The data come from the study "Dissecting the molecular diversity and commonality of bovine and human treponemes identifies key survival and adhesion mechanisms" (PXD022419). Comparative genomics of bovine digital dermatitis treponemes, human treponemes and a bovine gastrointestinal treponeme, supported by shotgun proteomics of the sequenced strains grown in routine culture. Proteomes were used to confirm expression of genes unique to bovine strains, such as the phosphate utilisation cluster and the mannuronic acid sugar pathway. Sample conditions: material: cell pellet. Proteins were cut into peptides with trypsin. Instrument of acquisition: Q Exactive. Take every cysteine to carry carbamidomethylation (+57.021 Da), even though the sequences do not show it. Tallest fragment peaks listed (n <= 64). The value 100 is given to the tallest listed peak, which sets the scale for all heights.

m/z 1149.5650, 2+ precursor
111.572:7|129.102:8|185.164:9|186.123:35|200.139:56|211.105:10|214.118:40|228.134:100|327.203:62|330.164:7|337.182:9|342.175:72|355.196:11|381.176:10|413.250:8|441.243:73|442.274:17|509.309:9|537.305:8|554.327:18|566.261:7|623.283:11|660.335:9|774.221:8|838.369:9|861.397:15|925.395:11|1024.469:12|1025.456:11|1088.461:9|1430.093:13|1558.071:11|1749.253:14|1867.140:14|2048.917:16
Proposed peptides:
- NINVLVLDTEVYSNTGGQM(ox)SK - 0.99
Calculated mass: 2297.1209 Da | Matched intensity: 79% | Bonds covered: 10 of 20 | Neutral mass: 2297.115 Da | Stretches of unproven order: N1-I2, V6-V11, N14-T15, G17-Q18, M19-K21
Assigned peaks: 129.102 is y1-H2O | 186.123 is NV-CO internal | 200.139 is a2 | 211.105 is b2-NH3 | 214.118 is NV internal | 228.134 is b2 | 327.203 is INV internal | 330.164 is LDT internal | 342.175 is b3 | 381.176 is y3 | 413.250 is a4 | 441.243 is b4 | 537.305 is b5-NH3 | 554.327 is b5 | 566.261 is y5 | 623.283 is y6 | 838.369 is y8 | 861.397 is y9-CH4SO | 925.395 is y9 | 1024.469 is y10-CH4SO | 1088.461 is y10